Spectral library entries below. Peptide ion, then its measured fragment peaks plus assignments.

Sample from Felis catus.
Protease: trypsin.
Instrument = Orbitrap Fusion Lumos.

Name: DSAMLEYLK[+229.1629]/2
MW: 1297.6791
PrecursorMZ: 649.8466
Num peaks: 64
102.055 3 immonium E
103.564 4
104.047 3
104.052 8 immonium M
104.328 3
104.832 3
104.919 3
105.276 3
119.624 4
120.080 15
122.789 4
132.805 4
133.143 5
134.523 4
136.075 9 immonium Y
142.590 4
151.574 5
175.119 9
185.055 20 b2-H2O
185.091 9
193.742 5
203.066 6 b2
207.063 5
207.496 5
213.086 13
215.138 6 internal LE-CO
217.136 13
230.169 28 tag ion
243.134 12 internal LE
252.261 6
256.092 80 b3-H2O
270.107 9
274.103 57 b3
283.786 5
287.136 8
376.275 85 y1
398.166 15
405.143 18 b4
407.300 6
459.937 6
475.222 7
489.359 69 y2
491.347 9
497.233 8
526.882 8
540.880 11
563.308 7
590.417 9
652.421 95 y3
689.358 21
763.449 14 y4-H2O
781.463 100 y4
802.438 42
858.524 7
894.546 62 y5
901.507 23
907.456 8
938.393 6
956.555 9
1025.587 11 y6
1086.590 16
1140.669 6
1141.684 11
1201.617 9
Probability: 0.99

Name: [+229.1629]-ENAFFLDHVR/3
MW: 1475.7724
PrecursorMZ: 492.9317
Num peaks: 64
103.054 2
110.071 12 immonium H
120.080 100 immonium F
158.092 2 y1-NH3
175.118 18 y1
206.126 4 y3++
209.139 3 internal HV-CO
230.169 14 tag ion
233.164 3
237.134 3 internal HV
248.180 5
253.092 6 internal DH
257.170 3
267.108 3
267.148 2
274.187 7 y2
301.243 2
303.177 3
320.181 3 y5++
329.238 4
352.161 3 internal DHV
359.212 9 b1
366.177 5 internal LDH
367.228 3
376.275 14
377.208 2
393.715 2 y6++
394.218 5 y3-NH3
411.245 38 y3
429.219 2
430.249 4
433.296 6
442.321 2
445.258 4 a2
465.310 2
473.255 36 b2
473.328 3
509.245 3 y4-NH3
513.333 3
516.297 23 a3
526.272 31 y4
529.318 5
530.351 2
544.292 75 b3
564.355 2
589.353 2
616.347 3
621.341 2 y5-H2O
622.334 3 y5-NH3
639.356 31 y5
642.401 2
663.365 13 a4
684.446 2
691.360 39 b4
753.408 2
769.403 3 y6-NH3
786.424 25 y6
810.431 5 a5
829.435 2
838.428 13 b5
933.494 2 y7
934.492 4 b6-NH3
1066.540 2 b7
1067.539 2 b7 isotope
Probability: 0.99